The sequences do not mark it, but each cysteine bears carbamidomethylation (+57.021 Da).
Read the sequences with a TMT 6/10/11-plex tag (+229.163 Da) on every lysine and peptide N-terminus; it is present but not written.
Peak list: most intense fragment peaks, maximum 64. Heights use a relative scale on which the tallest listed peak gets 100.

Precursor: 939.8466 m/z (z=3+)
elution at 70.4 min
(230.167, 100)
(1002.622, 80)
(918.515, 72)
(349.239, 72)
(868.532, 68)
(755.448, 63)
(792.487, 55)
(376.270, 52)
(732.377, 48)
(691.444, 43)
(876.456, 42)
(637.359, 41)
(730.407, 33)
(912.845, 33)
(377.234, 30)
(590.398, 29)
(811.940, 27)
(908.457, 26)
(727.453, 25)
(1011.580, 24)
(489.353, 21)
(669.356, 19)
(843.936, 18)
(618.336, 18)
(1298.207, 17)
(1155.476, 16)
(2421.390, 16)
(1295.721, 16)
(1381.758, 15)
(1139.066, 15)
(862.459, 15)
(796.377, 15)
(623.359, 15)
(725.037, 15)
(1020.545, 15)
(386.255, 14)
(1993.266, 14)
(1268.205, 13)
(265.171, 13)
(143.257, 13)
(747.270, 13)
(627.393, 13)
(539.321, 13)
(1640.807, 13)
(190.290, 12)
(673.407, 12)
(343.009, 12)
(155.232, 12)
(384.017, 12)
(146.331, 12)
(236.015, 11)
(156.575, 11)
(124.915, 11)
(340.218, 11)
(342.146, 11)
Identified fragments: 230.167 -> intact tag; 349.239 -> a1; 376.270 -> y1; 377.234 -> b1; 489.353 -> y2; 590.398 -> y3; 618.336 -> b4-CH4SO; 669.356 -> b8(2+); 691.444 -> y4; 732.377 -> b5-CH4SO; 792.487 -> y5; 796.377 -> b5; 843.936 -> b11(2+); 908.457 -> b12(2+); 918.515 -> precursor-CH4SO(3+); 1002.622 -> y7; 1011.580 -> y14(2+); 1381.758 -> y10
Top hit: FM[Oxidation]ASNPSKVSYEPITTTLK
Confidence: 75%
Not ruled out: FM[Oxidation]SANPSKVSYEPITTTLK (prob. 10%); other (prob. 15%)
More than one sequence is compatible with the scan.

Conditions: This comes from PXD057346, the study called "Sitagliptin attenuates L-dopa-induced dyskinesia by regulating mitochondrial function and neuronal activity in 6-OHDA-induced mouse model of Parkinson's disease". Species of origin: Mus musculus. Striatal proteins digested on S-Trap with trypsin/LysC, TMT 11-plex labelled, pooled, high-pH reversed-phase fractionated into 24 fractions; nanoLC on C18 with Orbitrap Exploris 240 plus FAIMS Pro (CV -45/-60), HCD MS/MS. Experimental condition: run type: fraction series; material: striatum; mixed conditions: vehicle + L-dopa and sitagliptin + L-dopa; fraction: fraction 01. The proteins underwent trypsin digestion. Precursors were fragmented using HCD; instrument: Orbitrap Exploris 240.